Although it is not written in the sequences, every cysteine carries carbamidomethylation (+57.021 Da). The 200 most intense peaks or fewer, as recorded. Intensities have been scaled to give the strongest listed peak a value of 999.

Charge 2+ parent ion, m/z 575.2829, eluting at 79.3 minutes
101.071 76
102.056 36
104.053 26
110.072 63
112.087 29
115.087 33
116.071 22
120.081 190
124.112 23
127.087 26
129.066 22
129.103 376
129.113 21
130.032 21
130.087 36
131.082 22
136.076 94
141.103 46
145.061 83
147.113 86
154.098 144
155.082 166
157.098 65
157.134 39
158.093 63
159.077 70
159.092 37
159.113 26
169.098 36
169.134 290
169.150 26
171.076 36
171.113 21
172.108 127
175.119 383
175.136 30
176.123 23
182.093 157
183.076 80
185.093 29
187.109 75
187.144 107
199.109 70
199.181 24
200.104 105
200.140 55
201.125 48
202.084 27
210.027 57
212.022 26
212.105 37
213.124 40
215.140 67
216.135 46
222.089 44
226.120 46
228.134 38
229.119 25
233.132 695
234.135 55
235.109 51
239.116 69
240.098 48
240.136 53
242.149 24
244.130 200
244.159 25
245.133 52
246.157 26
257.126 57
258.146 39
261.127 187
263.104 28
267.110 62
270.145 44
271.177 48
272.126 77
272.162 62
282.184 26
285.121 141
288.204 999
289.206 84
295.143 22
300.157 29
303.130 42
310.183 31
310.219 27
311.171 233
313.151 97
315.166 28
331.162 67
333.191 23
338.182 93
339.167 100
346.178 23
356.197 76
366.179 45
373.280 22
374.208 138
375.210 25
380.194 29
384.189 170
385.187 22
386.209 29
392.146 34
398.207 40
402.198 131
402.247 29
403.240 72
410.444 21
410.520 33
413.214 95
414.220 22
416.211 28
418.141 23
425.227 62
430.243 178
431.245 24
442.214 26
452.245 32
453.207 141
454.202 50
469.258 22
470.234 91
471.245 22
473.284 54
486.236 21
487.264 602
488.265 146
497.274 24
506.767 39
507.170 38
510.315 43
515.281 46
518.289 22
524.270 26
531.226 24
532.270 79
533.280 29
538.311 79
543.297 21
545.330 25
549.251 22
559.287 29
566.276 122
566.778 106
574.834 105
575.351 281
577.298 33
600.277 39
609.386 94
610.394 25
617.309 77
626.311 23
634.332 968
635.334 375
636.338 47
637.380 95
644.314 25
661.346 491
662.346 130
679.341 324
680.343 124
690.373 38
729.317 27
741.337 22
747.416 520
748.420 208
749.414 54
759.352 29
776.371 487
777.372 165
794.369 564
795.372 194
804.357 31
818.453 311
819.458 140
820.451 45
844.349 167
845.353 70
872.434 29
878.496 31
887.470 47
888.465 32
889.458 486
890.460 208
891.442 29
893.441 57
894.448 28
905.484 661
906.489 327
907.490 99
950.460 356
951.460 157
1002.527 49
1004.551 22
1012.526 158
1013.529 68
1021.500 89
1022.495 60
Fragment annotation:
175.119 y(1) +R
288.204 y(2) +I
532.270 y(4) +ED
679.341 y(5) +F
794.369 y(6) +D
893.441 y(7) +V
950.460 y(8) +G
1021.500 y(9) +A
200.104 b(2) +QA
257.126 b(3) +G
356.197 b(4) +V
158.093 y(1)-17
271.177 y(2)-17
386.209 y(3)-17
182.093 b(2)-18
183.076 b(2)-17
239.116 b(3)-18
240.098 b(3)-17
338.182 b(4)-18
339.167 b(4)-17
453.207 b(5)-18
600.277 b(6)-18
729.317 b(7)-18
844.349 b(8)-18
101.071 a(1)
172.108 a(2)
566.276 parent-18^2
228.134 internal-AGV
272.126 internal-GVD
392.146 internal-DFE
507.170 internal-DFED
102.056 Imm-E
112.087 Imm-R-17
120.081 Imm-F
129.113 Imm-R
176.123 y(1)+i
289.206 y(2)+i
566.778 parent-18^2+i
680.343 y(5)+i
795.372 y(6)+i
845.353 b(8)-18+i
894.448 y(7)+i
951.460 y(8)+i
1022.495 y(9)+i
Candidates, best first:
* QAGVDFEDIR: 0.99
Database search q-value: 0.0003
Order taken from the database: E7-D8

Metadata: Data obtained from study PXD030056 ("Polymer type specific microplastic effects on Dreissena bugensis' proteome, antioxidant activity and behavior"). Sample species: Dreissena rostriformis bugensis. The peptides come from proteins digested with trypsin. Mass spectrometer: Q Exactive HF-X.